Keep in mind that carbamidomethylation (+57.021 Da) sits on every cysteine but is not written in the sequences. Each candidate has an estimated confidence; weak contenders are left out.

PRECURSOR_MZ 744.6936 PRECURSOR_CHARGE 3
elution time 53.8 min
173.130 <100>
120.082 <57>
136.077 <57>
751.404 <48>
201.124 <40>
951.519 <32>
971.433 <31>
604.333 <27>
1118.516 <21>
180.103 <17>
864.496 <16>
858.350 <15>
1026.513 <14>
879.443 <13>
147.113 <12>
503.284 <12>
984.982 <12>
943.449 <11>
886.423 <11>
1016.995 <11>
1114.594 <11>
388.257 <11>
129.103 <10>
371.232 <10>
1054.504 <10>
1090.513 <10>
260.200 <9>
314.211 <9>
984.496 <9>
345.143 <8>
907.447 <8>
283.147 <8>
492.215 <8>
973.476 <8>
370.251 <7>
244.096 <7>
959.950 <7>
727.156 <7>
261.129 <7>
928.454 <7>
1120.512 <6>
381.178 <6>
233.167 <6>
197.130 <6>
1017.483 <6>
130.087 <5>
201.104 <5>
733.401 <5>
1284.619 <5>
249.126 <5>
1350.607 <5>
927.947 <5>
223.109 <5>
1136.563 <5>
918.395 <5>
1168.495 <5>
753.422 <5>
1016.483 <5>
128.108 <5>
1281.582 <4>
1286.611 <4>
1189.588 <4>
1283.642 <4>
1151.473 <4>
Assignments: no assignments
Proposed peptides: not identified

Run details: The sample under study is from Homo sapiens. The study maps post-translational modification sites of the transcriptional repressor BCL6 and identifies its interacting proteins. BCL6 immunocomplexes were separated by gel, and the BCL6 band was excised and analysed by mass spectrometry. Sample conditions: material: BCL6 immunocomplex gel band; extract: BCL6 immunoprecipitation, in-gel trypsin digest; treatment: bait: BCL6. Digestion was done with trypsin. Acquisition: HCD on Orbitrap Fusion Lumos.